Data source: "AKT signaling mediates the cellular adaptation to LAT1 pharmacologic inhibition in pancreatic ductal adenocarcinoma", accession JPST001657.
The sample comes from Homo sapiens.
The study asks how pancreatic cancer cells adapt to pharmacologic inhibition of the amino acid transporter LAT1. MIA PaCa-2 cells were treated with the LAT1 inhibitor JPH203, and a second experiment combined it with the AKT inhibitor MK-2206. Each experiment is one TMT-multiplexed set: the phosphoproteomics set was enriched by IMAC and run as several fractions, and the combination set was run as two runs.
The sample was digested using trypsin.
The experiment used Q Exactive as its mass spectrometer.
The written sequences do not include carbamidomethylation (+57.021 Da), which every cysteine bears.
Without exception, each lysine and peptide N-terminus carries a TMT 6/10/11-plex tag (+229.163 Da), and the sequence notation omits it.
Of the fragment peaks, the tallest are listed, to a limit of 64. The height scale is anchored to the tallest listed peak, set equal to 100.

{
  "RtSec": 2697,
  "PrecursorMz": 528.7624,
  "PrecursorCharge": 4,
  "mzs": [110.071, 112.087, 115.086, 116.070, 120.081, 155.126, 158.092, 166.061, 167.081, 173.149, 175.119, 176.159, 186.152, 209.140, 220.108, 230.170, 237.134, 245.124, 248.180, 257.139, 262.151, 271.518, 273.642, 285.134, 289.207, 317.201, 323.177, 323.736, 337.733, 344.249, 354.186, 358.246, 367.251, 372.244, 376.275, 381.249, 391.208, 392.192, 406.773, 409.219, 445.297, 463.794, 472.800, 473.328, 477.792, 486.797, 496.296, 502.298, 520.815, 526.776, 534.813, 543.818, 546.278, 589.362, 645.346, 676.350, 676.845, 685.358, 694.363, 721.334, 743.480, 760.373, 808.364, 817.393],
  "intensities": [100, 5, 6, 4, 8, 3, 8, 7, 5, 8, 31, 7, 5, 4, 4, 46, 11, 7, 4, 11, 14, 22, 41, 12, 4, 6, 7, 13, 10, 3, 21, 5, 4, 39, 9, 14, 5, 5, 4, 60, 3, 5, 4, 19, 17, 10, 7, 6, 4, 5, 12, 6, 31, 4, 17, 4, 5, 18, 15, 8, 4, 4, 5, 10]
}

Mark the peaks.
110.07  immonium H
409.22  y3
230.17  tag ion
273.64  y4(2+)
372.24  b3-H3PO4(2+)
546.28  y4
175.12  y1
685.36  b9-H3PO4(2+)
477.79  b5-H3PO4(2+)
645.35  y5
262.15  y2
285.13  internal HF
534.81  b6-H3PO4(2+)
257.14  internal HF-CO
237.13  internal VH
817.39  y7
337.73  b2(2+)
120.08  immonium F
158.09  y1-NH3
323.18  y5(2+)
245.12  y2-NH3
317.20  b1
391.21  y3-H2O
112.09  immonium R-NH3
392.19  y3-NH3
526.78  b5(2+)
289.21  a1
743.48  b3-H3PO4
760.37  y6
209.14  internal VH-CO

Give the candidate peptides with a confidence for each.
SKS[Phospho]PNNEGDVHFSR - firm, 99%

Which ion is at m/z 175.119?
The signal at m/z 175.119 corresponds to y1, namely the last residue (R), charge 1+.

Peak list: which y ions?
y1, y2, y3, y4, y5, y6 and y7.

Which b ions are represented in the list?
b1, b2 and b5.